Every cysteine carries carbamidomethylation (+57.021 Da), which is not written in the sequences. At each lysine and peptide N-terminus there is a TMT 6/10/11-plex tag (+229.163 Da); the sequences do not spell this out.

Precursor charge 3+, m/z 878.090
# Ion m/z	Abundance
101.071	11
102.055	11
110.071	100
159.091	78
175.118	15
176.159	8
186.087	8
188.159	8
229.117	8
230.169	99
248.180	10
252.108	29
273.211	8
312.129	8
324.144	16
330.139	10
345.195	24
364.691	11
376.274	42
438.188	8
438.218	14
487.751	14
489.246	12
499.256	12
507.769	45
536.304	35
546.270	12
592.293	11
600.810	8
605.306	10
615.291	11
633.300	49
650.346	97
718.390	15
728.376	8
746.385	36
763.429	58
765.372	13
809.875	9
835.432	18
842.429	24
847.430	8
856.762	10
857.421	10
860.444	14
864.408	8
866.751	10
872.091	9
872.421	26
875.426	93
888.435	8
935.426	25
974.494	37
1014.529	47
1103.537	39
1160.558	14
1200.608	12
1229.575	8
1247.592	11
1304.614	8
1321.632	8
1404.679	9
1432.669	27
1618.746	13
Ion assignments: 101.07 [imm. Q]; 102.06 [imm. E]; 110.07 [imm. H]; 159.09 [imm. W]; 186.09 [GQ internal]; 229.12 [EV internal]; 230.17 [intact tag]; 252.11 [HN internal]; 324.14 [WH internal]; 330.14 [GSGQ internal]; 345.20 [b1+]; 376.27 [y1+]; 438.19 [WHN internal]; 489.25 [b3+]; 499.26 [y6-NH3++]; 507.77 [y6++]; 536.30 [y2+]; 546.27 [b4+]; 592.29 [y7-NH3++]; 600.81 [y7++]; 605.31 [a5+]; 615.29 [b5-H2O+]; 633.30 [b5+]; 650.35 [y3+]; 718.39 [a6+]; 728.38 [b6-H2O+]; 746.39 [b6+]; 763.43 [y4+]; 765.37 [y11++]; 847.43 [a7+]; 857.42 [b7-H2O+]; 860.44 [y5-NH3+]; 872.09 [p-H2O+++]; 872.42 [p-NH3+++]; 875.43 [b7+]; 935.43 [b16++]; 974.49 [b8+]; 1014.53 [y6+]; 1103.54 [b9+]; 1160.56 [b10+]; 1200.61 [y7+]; 1229.58 [b11-H2O+]; 1247.59 [b11+]; 1304.61 [b12+]; 1404.68 [a13+]; 1432.67 [b13+]; 1618.75 [b14+]
Proposed peptide: DGSGSIEVEGSGQWHNINCK
Chance of being right: 0.90
Mods: only the fixed ones | From protein: Myeloid cell nuclear differentiation antigen-like protein (Mndal, D0QMC3) | Taxon: Mus musculus | Precursor neutral mass: 2631.248 Da | Order taken from the database: G2-S3, H15-N16

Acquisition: The sample was prepared from Mus musculus. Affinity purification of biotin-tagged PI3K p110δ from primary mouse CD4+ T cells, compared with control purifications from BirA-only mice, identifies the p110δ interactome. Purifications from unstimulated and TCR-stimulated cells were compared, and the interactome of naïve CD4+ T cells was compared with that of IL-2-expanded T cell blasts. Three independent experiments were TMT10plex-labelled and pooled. Experimental condition: material: CD4+ T cell blasts; extract: streptavidin affinity purification; mixed: p110δ-AviTag vs control pull-down, unstimulated vs TCR-stimulated. Digestion of the proteins employed trypsin. Which instrument and fragmentation? Q Exactive Plus and HCD.